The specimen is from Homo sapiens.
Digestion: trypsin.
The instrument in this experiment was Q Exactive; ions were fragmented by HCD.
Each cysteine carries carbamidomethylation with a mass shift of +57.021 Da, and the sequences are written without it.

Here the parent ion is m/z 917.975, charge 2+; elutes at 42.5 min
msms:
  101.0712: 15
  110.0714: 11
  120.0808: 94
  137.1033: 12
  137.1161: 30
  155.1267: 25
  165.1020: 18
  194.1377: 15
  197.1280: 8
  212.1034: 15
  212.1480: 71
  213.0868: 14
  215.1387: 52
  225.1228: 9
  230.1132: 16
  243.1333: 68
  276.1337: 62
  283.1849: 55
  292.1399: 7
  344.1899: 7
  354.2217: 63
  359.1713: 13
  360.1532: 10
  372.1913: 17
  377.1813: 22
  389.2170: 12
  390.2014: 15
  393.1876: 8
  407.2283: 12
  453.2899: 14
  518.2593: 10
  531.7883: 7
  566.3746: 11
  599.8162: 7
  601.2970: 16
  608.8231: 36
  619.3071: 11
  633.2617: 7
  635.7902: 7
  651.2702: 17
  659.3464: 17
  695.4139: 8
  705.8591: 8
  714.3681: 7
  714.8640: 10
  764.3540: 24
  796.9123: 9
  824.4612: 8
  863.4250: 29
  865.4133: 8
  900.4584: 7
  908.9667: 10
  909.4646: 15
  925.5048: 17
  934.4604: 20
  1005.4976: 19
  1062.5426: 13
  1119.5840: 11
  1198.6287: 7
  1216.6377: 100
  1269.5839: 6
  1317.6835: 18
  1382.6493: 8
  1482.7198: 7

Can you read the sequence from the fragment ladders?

The 2+ precursor ion, m/z 917.975, has neutral mass 1833.935 Da.

Stepping through the y ions from the C-terminus, beginning from water plus a proton (19.018):
y1 155.1267: +136.1089 = K(+8.01)
y2 212.1480: +57.0213 = G
y3 283.1849: +71.0369 = A
y4 354.2217: +71.0368 = A
y5 453.2899: +99.0682 = V
y6 566.3746: +113.0847 = L/I
y7 695.4139: +129.0393 = E
y8 824.4612: +129.0473 = E
y9 925.5048: +101.0436 = T
y11 1119.5840: +194.0792 = a gap (could be G + H, in either order)
y12 1216.6377: +97.0537 = P
y13 1317.6835: +101.0458 = T
From the last y ion to the intact peptide (MH+): 517.26 = an open gap

b series read N-terminus first; origin at a proton (1.007):
b2 243.1333: +242.1260 = a gap (could be E + L/I, or K + N, in either order)
b3 390.2014: +147.0681 = F
b4 518.2593: +128.0579 = Q
b5 619.3071: +101.0478 = T
b 1382.6493: +763.3422 = an open gap

Partial sequence: [242.1260 Da]FQTP[194.0792 Da]TEELVAAGK[Label:13C(6)15N(2)]. Leu and Ile weigh the same, so both are written L.

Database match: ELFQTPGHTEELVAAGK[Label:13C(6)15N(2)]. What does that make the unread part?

EL weighs 242.127, for the gap of 242.1260.
GH weighs 194.080, for the gap of 194.0792.
Total: 1833.935 Da calculated, 1833.935 Da from the precursor.

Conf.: 0.99
Labelled peaks: 101.0712 immonium Q, 110.0714 immonium H, 120.0808 immonium F, 137.1161 y1-H2O, 155.1267 y1, 194.1377 y2-H2O, 212.1034 int(QT-H2O), 212.1480 y2, 215.1387 a2, 225.1228 b2-H2O, 230.1132 int(QT), 243.1333 b2, 276.1337 int(FQ), 283.1849 y3, 292.1399 int(PGH), 354.2217 y4, 359.1713 int(FQT-H2O), 372.1913 b3-H2O, 377.1813 int(FQT), 389.2170 int(LFQ), 390.2014 b3, 393.1876 int(TPGH), 453.2899 y5, 518.2593 b4, 531.7883 y10²⁺, 566.3746 y6, 599.8162 y12-H2O²⁺, 601.2970 b5-H2O, 608.8231 y12²⁺, 619.3071 b5, 651.2702 int(PGHTEE), 659.3464 y13²⁺, 695.4139 y7, 714.3681 y14-H2O²⁺, 714.8640 y14-NH3²⁺, 796.9123 y15²⁺, 824.4612 y8, 908.9667 parent-H2O²⁺, 909.4646 parent-NH3²⁺, 925.5048 y9, 1119.5840 y11, 1198.6287 y12-H2O, 1216.6377 y12, 1317.6835 y13, 1382.6493 b12